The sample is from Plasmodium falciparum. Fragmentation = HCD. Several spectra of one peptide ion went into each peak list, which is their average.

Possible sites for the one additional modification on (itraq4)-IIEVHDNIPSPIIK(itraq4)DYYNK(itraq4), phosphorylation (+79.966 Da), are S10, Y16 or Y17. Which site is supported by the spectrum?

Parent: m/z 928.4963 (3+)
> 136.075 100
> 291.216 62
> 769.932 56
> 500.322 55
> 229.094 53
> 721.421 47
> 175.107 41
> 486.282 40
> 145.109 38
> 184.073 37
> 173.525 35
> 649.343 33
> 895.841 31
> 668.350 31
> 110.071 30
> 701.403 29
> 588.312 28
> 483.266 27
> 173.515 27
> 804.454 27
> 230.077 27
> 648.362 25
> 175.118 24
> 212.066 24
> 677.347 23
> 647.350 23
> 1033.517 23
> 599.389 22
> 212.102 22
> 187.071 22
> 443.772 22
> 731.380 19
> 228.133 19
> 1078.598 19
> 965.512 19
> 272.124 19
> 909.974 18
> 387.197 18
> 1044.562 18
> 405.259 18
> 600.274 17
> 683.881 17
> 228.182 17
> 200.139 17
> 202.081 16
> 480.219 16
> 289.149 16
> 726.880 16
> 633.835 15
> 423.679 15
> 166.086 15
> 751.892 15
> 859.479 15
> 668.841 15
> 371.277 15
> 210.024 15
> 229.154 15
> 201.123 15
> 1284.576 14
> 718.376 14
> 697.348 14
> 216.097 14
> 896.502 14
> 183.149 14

The modification sits at S10, so the peptide is (itraq4)-IIEVHDNIPS(ph)PIIK(itraq4)DYYNK(itraq4). Looking at y9 2+ at 721.421 and y4 at 731.380, the match is with S10, not with Y16. The evidence from y9 2+ at 721.421 and y4 at 731.380 fits S10 and not Y17.

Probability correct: 99%
Peak assignments:
291.216,y1
405.259,y2
731.380,y4
721.421,y9 2+
909.974,y12 2+
371.277,b2
500.322,b3
599.389,b4
965.512,b7
483.266,b7 2+
1078.598,b8
804.454,y11-H3PO4 2+
895.841,precursor-H3PO4 3+
480.219,int(HDNI)
110.071,immonium H
136.075,immonium Y
145.109,intact tag